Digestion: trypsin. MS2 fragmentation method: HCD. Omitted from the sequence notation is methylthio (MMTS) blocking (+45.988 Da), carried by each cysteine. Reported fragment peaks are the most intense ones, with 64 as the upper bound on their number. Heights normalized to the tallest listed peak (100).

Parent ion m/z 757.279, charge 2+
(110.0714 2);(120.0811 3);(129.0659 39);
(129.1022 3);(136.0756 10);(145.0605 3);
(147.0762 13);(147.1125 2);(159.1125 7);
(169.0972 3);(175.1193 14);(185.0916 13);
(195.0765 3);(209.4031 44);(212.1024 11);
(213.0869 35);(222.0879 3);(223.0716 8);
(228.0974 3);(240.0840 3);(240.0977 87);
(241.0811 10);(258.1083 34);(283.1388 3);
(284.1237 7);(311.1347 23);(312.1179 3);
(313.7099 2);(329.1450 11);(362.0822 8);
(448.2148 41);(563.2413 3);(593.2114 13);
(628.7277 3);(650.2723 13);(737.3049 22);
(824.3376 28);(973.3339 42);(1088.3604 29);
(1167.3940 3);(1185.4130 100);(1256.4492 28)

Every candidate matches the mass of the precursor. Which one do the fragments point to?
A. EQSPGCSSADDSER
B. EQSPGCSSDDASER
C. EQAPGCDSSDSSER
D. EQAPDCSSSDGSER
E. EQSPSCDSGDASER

Selected: D, EQAPDCSSSDGSER. b and y ions that find a matching peak: 4 for A, 4 for B, 8 for C, 14 for D and 4 for E.

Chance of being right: 99%
Labelled peaks: 145.0605: int(GS) | 169.0972: int(AP) | 175.1193: y1 | 185.0916: int(PD-CO) | 213.0869: int(PD) | 240.0977: b2-H2O | 241.0811: b2-NH3 | 258.1083: b2 | 284.1237: int(APD) | 311.1347: b3-H2O | 312.1179: b3-NH3 | 329.1450: b3 | 362.0822: int(PDC) | 448.2148: y4 | 563.2413: y5 | 593.2114: y11(2+) | 628.7277: y12(2+) | 650.2723: y6 | 737.3049: y7 | 824.3376: y8 | 973.3339: y9 | 1088.3604: y10 | 1167.3940: y11-H2O | 1185.4130: y11 | 1256.4492: y12